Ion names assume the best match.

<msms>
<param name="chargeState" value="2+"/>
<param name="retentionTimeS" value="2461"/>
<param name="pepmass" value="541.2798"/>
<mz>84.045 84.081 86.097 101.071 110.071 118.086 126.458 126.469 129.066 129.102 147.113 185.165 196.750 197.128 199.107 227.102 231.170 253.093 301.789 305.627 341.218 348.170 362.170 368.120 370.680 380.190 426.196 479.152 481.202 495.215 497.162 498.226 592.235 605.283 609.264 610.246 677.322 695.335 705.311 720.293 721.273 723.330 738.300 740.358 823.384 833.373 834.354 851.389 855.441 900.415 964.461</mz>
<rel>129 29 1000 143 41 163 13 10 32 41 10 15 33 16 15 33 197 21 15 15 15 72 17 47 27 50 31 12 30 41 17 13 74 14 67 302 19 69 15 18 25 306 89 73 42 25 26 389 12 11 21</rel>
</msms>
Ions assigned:
118.086,y1 +V
231.170,y2 +I
380.190,b3 +IEH
495.215,b4 +D
610.246,b5 +D
305.627,b5++
723.330,b6 +I
362.170,b6++
851.389,b7 +Q
426.196,b7++
964.461,b8 +I
341.218,y3-H2O
592.235,b5-H2O
705.311,b6-H2O
833.373,b7-H2O
834.354,b7-NH3
695.335,a6
253.093,internal HD
368.120,internal HDD
481.202,internal HDDI
497.162,internal EHDD
84.045,immonium E-H2O
86.097,immonium L/I
101.071,immonium Q
110.071,immonium H
Leading candidate: IEHDDIQIV
Reliability: confident
Mods: none; Theoretical neutral mass: 1080.5451 Da; Precursor error: -0.1 ppm; Explained intensity: 81%; Backbone bonds with an ion: 6 of 8; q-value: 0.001; From protein: Glyceraldehyde-3-phosphate dehydrogenase (GPD, Q8WZN0); Position in protein: 22-30; Peptide ends: one end was not made by the enzyme; Order taken from the database: I1-H3

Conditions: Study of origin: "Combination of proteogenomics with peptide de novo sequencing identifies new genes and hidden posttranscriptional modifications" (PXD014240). The sample material stems from Sordaria macrospora. Sample conditions: strain: R19027 (wild type); genotype: wild type; genome: PRJNA391581; material: mycelium; time: 7 days; medium: BMM liquid medium; method: trypsin digestion, pH 8. Digestion of the proteins employed trypsin.